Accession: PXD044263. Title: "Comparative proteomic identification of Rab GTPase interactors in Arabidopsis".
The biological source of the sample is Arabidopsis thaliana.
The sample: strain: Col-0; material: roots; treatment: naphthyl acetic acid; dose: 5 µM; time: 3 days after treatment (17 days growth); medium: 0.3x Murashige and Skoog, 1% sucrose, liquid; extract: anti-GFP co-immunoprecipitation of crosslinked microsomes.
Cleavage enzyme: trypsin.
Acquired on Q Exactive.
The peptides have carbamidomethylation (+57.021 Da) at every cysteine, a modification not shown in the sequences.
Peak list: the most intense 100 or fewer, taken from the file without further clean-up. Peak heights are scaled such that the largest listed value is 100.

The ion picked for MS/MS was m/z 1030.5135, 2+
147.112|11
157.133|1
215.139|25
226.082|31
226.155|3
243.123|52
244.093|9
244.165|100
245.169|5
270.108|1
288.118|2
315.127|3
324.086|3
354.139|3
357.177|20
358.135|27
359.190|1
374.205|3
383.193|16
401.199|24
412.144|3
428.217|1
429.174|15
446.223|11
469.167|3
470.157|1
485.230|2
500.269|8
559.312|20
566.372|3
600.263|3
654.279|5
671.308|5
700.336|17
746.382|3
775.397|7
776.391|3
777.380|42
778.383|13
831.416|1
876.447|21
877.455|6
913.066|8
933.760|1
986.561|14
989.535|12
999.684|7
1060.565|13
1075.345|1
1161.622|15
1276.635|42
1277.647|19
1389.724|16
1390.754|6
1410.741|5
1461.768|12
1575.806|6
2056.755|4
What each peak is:
147.112 → y1 +K
244.165 → y2 +P
359.190 → y3 +D
446.223 → y4 +S
559.312 → y5 +L
777.380 → y7 +SM
876.447 → y8 +V
989.535 → y9 +I
1060.565 → y10 +A
1161.622 → y11 +T
1276.635 → y12 +D
1389.724 → y13 +I
1575.806 → y15 +DA
357.177 → b3 +LEN
485.230 → b4 +Q
600.263 → b5 +D
671.308 → b6 +A
226.155 → y2-H2O
428.217 → y4-H2O
654.279 → b6-NH3
215.139 → a2
226.082 → internal EN-H2O
244.093 → internal EN
270.108 → internal DTA-H2O
288.118 → internal DTA
315.127 → internal QDA
358.135 → internal NQD
401.199 → internal AIDT
429.174 → internal NQDA
245.169 → y2 13C
778.383 → y7 13C
877.455 → y8 13C
1277.647 → y12 13C
Top candidate: LENQDAIDTAIVSMLSDPK - 0.99
Calculated mass: 2059.0143 Da | Precursor error: -0.9 ppm | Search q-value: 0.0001 | Neutral mass: 2059.012 Da | Order not fixed by the main ion series: L1-N3, S13-M14